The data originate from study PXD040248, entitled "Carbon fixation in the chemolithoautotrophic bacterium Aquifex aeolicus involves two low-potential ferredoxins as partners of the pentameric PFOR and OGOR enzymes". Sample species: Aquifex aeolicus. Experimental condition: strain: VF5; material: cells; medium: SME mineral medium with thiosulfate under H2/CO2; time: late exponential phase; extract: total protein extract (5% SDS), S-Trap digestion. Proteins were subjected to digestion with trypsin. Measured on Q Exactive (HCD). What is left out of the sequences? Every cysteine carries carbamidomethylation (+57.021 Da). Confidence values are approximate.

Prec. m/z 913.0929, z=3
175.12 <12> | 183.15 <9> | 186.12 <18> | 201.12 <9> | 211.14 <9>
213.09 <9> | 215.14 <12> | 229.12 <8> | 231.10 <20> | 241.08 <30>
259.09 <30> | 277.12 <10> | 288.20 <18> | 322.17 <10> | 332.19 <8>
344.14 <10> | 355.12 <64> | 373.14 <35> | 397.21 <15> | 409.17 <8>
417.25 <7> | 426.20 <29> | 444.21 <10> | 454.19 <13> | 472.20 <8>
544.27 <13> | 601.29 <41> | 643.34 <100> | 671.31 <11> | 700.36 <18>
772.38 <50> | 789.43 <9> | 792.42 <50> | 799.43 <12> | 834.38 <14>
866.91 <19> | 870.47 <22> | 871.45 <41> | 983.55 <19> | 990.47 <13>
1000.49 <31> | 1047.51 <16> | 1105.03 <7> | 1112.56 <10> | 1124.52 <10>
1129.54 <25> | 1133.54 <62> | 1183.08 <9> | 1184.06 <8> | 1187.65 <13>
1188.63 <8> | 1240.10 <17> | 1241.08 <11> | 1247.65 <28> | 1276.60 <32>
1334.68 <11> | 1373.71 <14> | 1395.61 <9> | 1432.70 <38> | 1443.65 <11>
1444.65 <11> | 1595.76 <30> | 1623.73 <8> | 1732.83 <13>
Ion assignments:
m/z 175.12: y1 +R
m/z 288.20: y2 +L
m/z 417.25: y3 +E
m/z 643.34: y5 +PE
m/z 322.17: y5(2+)
m/z 772.38: y6 +E
m/z 871.45: y7 +V
m/z 1000.49: y8 +E
m/z 1129.54: y9 +E
m/z 1276.60: y10 +F
m/z 1432.70: y12 +GV
m/z 1595.76: y13 +Y
m/z 1732.83: y14 +H
m/z 866.91: y14(2+)
m/z 1047.51: y17(2+) +FTL
m/z 1105.03: y18(2+) +D
m/z 1133.54: y19(2+) +G
m/z 1183.08: y20(2+) +V
m/z 1240.10: y21(2+) +N
m/z 259.09: b2 +EE
m/z 373.14: b3 +N
m/z 472.20: b4 +V
m/z 241.08: b2-H2O
m/z 355.12: b3-H2O
m/z 454.19: b4-H2O
m/z 1443.65: b13-H2O
m/z 1444.65: b13-NH3
m/z 231.10: a2
m/z 444.21: a4
m/z 215.14: int TL
m/z 277.12: int FE
Candidates:
  EENVGDFTLHYGVFEEVEPEELR, confident
Modified residues: none
Calculated monoisotopic mass: 2736.2555 Da
Precursor mass error: +0.5 ppm
Explained intensity: 62%
Cleavages seen: 17 of 22
Protein match: Alanine--tRNA ligase (alaS, O67323)
Order taken from the database: F7-L9, G12-V13, P19-E20
Likely also present: VEDFSPDFVMLSSPVR, 2+, precursor 912.94. Ions: b2 229.12, b3 344.14, y7 789.43, y11 1247.65, y12 1334.68